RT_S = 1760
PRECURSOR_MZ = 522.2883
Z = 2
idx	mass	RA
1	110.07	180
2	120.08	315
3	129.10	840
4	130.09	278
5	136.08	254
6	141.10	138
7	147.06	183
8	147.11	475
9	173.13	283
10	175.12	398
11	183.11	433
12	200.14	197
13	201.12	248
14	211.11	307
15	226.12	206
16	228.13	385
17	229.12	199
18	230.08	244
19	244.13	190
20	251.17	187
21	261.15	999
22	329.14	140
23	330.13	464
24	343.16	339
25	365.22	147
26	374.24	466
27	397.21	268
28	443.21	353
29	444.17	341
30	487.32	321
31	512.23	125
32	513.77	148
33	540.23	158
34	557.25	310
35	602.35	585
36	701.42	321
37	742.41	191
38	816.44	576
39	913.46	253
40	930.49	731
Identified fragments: y1 (147.11), y2 (261.15), y3 (374.24), y4 (487.32), y5 (602.35), y6 (701.42), y7 (816.44), y8 (930.49), b2 (228.13), b3 (343.16), b5 (557.25), y1-H2O (129.10), y1-NH3 (130.09), y2-NH3 (244.13), y8-NH3 (913.46), b2-NH3 (211.11), b5-NH3 (540.23), a2 (200.14), precursor-NH3^2 (513.77), internal DL-CO (201.12), internal DL (229.12), internal ND (230.08), internal NDV (329.14), internal DVD (330.13), internal DVDL (443.21)
Call: INDVDLINK (prob. 0.99)
Modifications: none | Elemental formula: C45H78N12O16 | Explained intensity: 72% | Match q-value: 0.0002 | Source protein: Disks large homolog 5 (DLG5, Q8TDM6) | Stretches of unproven order: none

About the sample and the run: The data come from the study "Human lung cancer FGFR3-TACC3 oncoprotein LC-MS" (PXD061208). Origin (species): Homo sapiens. Digestion: trypsin. The instrument in this experiment was Orbitrap Exploris 480; ions were fragmented by HCD.